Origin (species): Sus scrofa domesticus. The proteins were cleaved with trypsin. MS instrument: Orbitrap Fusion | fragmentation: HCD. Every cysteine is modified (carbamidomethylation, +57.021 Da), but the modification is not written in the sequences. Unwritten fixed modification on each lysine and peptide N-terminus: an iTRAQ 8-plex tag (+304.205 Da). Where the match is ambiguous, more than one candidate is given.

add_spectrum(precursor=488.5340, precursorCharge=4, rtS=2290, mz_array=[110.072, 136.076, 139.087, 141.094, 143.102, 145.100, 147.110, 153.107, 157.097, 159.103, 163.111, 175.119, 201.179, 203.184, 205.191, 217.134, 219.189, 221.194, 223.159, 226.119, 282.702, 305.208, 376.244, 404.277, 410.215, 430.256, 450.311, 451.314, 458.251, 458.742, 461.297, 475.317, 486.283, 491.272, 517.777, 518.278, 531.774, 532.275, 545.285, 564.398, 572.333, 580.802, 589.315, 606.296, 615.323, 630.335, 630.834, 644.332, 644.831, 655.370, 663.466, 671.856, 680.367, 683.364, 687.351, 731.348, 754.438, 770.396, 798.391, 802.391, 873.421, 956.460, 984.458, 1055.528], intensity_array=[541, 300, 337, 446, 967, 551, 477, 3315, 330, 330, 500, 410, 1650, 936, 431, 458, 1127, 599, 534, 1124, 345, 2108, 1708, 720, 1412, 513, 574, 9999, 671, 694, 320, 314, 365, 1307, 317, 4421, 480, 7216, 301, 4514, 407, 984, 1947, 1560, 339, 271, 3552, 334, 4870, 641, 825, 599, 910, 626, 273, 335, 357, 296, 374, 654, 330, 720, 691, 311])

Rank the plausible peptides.
ADDGRPFPQVIK - very high

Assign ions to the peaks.
internal PQ at 226.119 | y2^2 at 282.702 | intact tag at 305.208 | b1 at 376.244 | b5^2 at 410.215 | y1 at 451.314 | internal GRPF at 458.251 | b6^2 at 458.742 | b2 at 491.272 | b7^2 at 532.275 | y2 at 564.398 | b8^2 at 580.802 | b3 at 606.296 | b9^2 at 644.831 | y3 at 663.466 | b5-NH3 at 802.391

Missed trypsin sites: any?
Zero missed sites.